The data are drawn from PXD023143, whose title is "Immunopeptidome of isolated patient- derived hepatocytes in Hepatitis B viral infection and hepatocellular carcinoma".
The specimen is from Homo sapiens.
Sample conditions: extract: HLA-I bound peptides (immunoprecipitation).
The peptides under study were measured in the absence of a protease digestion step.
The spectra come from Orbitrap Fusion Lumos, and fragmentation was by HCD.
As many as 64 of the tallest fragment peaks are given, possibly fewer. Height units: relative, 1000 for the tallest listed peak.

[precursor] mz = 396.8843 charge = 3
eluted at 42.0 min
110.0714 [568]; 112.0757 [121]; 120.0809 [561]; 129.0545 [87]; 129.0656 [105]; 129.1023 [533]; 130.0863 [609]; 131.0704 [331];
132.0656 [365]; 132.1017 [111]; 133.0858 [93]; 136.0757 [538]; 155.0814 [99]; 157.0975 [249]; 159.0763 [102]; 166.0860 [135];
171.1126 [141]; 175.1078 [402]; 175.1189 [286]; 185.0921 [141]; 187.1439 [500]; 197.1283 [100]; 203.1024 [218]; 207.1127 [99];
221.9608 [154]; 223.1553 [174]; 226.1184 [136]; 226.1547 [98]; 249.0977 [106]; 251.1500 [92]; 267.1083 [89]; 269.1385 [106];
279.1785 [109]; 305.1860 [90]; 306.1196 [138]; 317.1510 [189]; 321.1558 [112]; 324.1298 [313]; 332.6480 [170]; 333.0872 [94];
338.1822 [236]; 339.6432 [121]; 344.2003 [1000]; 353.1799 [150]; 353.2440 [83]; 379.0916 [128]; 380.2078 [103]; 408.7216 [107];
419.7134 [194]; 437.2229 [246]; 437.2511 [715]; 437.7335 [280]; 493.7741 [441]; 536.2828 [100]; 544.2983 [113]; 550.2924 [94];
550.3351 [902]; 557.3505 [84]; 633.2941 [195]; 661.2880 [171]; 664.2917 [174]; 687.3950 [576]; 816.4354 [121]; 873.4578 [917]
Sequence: TTIGEHIVYR
P(correct): 99%
Not ruled out: none close
Explained intensity: 53%; Bond coverage: 9 of 9; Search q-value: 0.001; From protein: Glutamate receptor ionotropic, NMDA 3A (GRIN3A, Q8TCU5); Residues: 948-957; Protein's organism: Homo sapiens; Stretches of unproven order: none
Explained peaks: 110.07 = immonium H, 136.08 = immonium Y, 171.11 = int IG, 175.11 = a2, 175.12 = y1, 185.09 = b2-H2O, 203.10 = b2, 223.16 = int HI-CO, 249.10 = int EH-H2O, 251.15 = int HI, 267.11 = int EH, 306.12 = int GEH-H2O, 321.16 = y2-NH3, 324.13 = int GEH, 338.18 = y2, 344.20 = y5²⁺, 408.72 = y6²⁺, 437.25 = y3, 493.77 = y8²⁺, 544.30 = y9²⁺, 550.34 = y4, 687.40 = y5, 816.44 = y6, 873.46 = y7